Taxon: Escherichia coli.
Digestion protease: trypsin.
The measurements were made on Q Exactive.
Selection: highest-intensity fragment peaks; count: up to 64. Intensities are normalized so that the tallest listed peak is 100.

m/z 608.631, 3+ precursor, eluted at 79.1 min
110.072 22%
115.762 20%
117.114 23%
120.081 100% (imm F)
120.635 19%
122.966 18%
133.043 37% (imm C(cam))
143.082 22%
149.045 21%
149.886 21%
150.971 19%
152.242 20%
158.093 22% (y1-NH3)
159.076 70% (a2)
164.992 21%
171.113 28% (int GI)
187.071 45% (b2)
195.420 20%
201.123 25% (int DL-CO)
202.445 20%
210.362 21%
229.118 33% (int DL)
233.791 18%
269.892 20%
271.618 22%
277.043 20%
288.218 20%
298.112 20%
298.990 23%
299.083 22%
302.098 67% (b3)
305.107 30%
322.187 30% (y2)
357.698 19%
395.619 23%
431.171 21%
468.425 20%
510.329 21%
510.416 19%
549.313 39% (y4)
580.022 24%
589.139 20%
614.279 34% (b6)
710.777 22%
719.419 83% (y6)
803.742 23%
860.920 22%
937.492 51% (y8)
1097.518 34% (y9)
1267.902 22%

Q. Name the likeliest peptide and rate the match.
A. DADLQAIC[+57.0215]SMGINLFR, probability 0.99

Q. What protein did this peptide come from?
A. Methionine--tRNA ligase (metG, Q8X7E7), residues 471 to 486.

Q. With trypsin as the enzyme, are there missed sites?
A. There are none.